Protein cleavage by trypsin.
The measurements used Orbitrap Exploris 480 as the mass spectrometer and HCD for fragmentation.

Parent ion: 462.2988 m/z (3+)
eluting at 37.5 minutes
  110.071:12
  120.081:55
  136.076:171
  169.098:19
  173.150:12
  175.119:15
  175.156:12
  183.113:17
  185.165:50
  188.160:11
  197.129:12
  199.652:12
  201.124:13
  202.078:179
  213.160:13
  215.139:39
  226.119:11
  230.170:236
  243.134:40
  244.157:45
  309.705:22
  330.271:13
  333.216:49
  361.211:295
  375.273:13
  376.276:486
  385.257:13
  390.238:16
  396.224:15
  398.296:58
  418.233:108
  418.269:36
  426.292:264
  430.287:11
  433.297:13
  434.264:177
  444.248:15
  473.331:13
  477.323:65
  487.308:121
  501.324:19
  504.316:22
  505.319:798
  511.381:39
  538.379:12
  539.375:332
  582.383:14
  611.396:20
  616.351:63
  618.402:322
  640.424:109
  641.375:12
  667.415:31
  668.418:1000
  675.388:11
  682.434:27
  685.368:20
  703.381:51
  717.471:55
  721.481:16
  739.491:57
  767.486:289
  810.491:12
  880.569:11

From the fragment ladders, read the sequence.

Neutral precursor mass: 1383.875 Da, from m/z 462.2988 at charge 3+.

Stepping through the y ions from the C-terminus, beginning from water plus a proton (19.018):
y1 376.276: +357.258 = K(+229.16)
y2 505.319: +129.043 = E
y3 618.402: +113.083 = L/I
y4 717.471: +99.069 = V
From: last y ion; to: whole peptide (MH+); difference: 667.41 = a gap of unknown composition

Reading from the N-terminal end, the b series starts at a proton (1.007):
b2 426.292: +425.285 = a gap (could be P + V, after taking off the terminal +229.16, in either order)
b3 539.375: +113.083 = L/I
b4 668.418: +129.043 = E
b5 767.486: +99.068 = V
b6 880.569: +113.083 = L/I
MH+ - H2O - last b ion: 486.30 = a gap (could be E + K(+229.16), in either order)

So far the sequence reads {425.285}LEVLEK(+229.16), with masses in place of the unread parts. L stands for leucine or isoleucine, which have the same mass.

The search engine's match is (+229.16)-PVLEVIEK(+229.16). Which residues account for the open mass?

425.285 Da is (+229.16)-PV, whose residues add up to 425.284.
Whole peptide: calculated 1383.874 Da, measured 1383.875.

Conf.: almost certain
Marked peaks:
m/z 185.17: internal VL-CO
m/z 213.16: internal VL
m/z 215.14: internal LE-CO
m/z 230.17: tag ion
m/z 243.13: internal LE
m/z 244.16: y2-H2O++
m/z 309.71: y3++
m/z 376.28: y1
m/z 398.30: a2
m/z 426.29: b2
m/z 487.31: y2-H2O
m/z 505.32: y2
m/z 511.38: a3
m/z 539.38: b3
m/z 618.40: y3
m/z 640.42: a4
m/z 668.42: b4
m/z 717.47: y4
m/z 739.49: a5
m/z 767.49: b5
m/z 880.57: b6